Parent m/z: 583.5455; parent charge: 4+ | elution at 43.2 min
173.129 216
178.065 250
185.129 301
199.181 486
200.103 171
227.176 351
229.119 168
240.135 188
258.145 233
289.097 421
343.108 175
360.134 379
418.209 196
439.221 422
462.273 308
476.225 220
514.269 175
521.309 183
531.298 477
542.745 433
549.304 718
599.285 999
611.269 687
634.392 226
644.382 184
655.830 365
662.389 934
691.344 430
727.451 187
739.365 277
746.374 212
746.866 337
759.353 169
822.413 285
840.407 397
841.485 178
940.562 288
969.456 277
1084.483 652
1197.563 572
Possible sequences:
1. KYGISLC[+57.0215]QAILDETKGDYEK (confidence 0.99)
PTMs: carbamidomethylation on C7; Formula: C102H163N25O35S; Calculated monoisotopic mass: 2330.1464 Da; Mass error: +2.8 ppm; Matched intensity: 86%; From protein: Annexin A1 (Anxa1, P10107); Position in protein: 318-337; Organism: Mus musculus; Measured neutral mass: 2330.153 Da; Order not fixed by the main ion series: K1-I4, G16-D17, Y18-K20
Labelled peaks: AI internal 185.129; IL-28 internal 199.181; QA internal 200.103; IL internal 227.176; LD internal 229.119; y2-18 258.145; C[+57.0215]Q internal 289.097; C[+57.0215]QA internal 360.134; y3 439.221; b4 462.273; y8-18^2+ 476.225; a5 521.309; b5-18 531.298; y9^2+ 542.745; b5 549.304; y10^2+ 599.285; y5 611.269; a6 634.392; b6-18 644.382; y11^2+ 655.830; b6 662.389; y12^2+ 691.344; y6 739.365; b13^2+ 746.374; y13-17^2+ 746.866; b7 822.413; y7 840.407; y8 969.456; y9 1084.483; y10 1197.563

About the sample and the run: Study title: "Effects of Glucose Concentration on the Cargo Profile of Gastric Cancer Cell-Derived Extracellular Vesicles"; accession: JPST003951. Sample species: Mus musculus. The sample: strain: GAN-KP gastric cancer cells; material: extracellular vesicles from conditioned medium. Digestion was done with trypsin. The instrument was Q Exactive.